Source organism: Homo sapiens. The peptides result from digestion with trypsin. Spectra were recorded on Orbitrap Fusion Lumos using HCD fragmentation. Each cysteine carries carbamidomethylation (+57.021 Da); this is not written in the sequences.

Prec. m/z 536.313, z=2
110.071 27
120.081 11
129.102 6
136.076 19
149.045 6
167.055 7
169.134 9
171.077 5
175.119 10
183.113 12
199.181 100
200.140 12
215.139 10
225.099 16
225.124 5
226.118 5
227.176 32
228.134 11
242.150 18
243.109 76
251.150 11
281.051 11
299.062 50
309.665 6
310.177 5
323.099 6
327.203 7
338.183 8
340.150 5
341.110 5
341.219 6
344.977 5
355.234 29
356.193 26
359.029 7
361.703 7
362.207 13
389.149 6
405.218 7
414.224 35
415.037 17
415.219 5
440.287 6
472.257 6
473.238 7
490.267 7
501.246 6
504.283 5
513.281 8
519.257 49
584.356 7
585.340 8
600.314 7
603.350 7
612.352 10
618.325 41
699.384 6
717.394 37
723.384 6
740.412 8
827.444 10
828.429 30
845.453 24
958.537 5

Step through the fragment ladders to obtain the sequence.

At charge 2+, a precursor m/z of 536.313 gives a neutral mass of 1070.611 Da.

Starting from water plus a proton (19.018), the y series reads from the C-terminus:
y2 243.109: +224.091 = possibly H + S (order not shown)
y3 356.193: +113.084 = L/I
y4 519.257: +163.064 = Y
y5 618.325: +99.068 = V
y6 717.394: +99.069 = V
y7 845.453: +128.059 = Q
y8 958.537: +113.084 = L/I
From the final y ion to the full peptide (MH+): 113.08 = L/I

b series read N-terminus first; origin at a proton (1.007):
b2 227.176: +226.169 = tentatively L/I + L/I
b3 355.234: +128.058 = Q

So far the sequence reads LLQVVYL{224.091}, with masses in place of the unread parts. Read L as L or I.

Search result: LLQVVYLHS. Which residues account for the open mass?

HS accounts for the 224.091 gap (calc. 224.091).
The whole peptide comes to 1070.612 Da, against 1070.611 measured.

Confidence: confident
Annotated peaks:
110.071 → immonium H
136.076 → immonium Y
199.181 → a2
200.140 → internal QV-CO
225.099 → y2-H2O
227.176 → b2
228.134 → internal QV
242.150 → internal LQ
243.109 → y2
251.150 → internal LH
309.665 → y5 2+
327.203 → internal QVV
338.183 → y3-H2O
341.219 → internal LQV
355.234 → b3
356.193 → y3
362.207 → internal VVY
414.224 → y7-H2O 2+
440.287 → internal LQVV
490.267 → internal QVVY
501.246 → y4-H2O
513.281 → internal VYLH
519.257 → y4
600.314 → y5-H2O
618.325 → y5
699.384 → y6-H2O
717.394 → y6
827.444 → y7-H2O
828.429 → y7-NH3
845.453 → y7
958.537 → y8